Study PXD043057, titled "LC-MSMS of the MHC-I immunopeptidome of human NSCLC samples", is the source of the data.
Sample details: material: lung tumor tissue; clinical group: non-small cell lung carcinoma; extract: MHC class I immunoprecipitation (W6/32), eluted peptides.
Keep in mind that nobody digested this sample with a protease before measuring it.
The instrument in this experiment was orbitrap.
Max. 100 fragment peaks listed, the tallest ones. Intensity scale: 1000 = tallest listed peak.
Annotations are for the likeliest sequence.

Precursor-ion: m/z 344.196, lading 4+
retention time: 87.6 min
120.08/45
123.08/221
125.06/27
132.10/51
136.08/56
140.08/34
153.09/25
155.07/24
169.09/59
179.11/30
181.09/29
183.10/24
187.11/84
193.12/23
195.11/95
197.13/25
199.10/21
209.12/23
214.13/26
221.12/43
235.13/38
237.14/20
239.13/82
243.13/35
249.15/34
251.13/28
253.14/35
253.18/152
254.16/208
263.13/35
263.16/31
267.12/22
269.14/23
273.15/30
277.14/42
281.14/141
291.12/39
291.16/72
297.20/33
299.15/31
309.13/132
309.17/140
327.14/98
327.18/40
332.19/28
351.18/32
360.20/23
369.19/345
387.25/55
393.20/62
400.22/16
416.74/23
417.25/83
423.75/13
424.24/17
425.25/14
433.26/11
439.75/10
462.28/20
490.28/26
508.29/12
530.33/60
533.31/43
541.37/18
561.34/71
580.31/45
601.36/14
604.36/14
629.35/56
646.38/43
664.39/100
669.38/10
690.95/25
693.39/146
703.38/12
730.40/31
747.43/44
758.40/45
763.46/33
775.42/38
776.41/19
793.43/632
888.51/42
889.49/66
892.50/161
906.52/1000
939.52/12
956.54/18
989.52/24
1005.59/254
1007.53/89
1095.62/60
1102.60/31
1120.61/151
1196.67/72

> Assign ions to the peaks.
  132.10 y1
  417.25 y3
  530.33 y4
  693.39 y5
  425.25 y6++
  906.52 y7
  1005.59 y8
  1120.61 y9
  254.16 b2
  369.19 b3
  243.13 y2-H2O
  400.22 y3-NH3
  416.74 y6-NH3++
  888.51 y7-H2O
  889.49 y7-NH3
  1102.60 y9-H2O
  237.14 b2-NH3
  351.18 b3-H2O
  332.19 b6-H2O++
  939.52 b8-H2O
  1095.62 b9-H2O
  214.13 GR internal
  433.26 RYL internal
  490.28 GRYL internal
  136.08 Imm-Y

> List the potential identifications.
RPDVGRYLREL [very strong]